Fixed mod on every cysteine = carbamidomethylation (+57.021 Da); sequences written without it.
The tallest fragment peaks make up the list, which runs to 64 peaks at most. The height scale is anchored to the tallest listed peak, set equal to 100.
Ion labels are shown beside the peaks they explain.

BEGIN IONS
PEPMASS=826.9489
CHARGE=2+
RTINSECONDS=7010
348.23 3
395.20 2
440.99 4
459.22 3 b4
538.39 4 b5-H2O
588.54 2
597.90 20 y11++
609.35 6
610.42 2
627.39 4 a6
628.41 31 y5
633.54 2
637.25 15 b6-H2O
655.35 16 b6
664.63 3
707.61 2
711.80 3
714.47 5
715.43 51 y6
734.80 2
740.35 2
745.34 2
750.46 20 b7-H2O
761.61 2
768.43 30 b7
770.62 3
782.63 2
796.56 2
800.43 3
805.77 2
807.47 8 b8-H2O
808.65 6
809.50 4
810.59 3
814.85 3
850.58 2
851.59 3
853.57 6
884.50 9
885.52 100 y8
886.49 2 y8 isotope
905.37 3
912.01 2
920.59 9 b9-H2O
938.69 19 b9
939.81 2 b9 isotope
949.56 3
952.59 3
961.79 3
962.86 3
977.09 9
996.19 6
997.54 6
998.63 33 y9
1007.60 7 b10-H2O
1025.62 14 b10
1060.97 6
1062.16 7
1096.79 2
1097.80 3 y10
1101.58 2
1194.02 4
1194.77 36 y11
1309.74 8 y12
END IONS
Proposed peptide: ETIDPVIGLSPFQAR[Label:13C(6)15N(4)] 99%
Mods: a heavy SILAC label on R15
Formula: C68[13C]6H119N15[15N]4O23
Theoretical neutral mass: 1651.8809 Da
Intensity explained: 74%
Bonds covered: 7 of 14
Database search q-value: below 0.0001
Species: Staphylococcus aureus
Observed mass: 1651.883 Da

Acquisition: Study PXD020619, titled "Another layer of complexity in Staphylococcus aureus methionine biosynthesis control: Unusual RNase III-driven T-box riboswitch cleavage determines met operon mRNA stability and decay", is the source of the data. The origin of the sample is Staphylococcus aureus subsp. aureus str. Newman. Digestion of the proteins employed trypsin. The technique used to fragment the peptides was CID. MS2 resolution: low (0.5 m/z tolerance).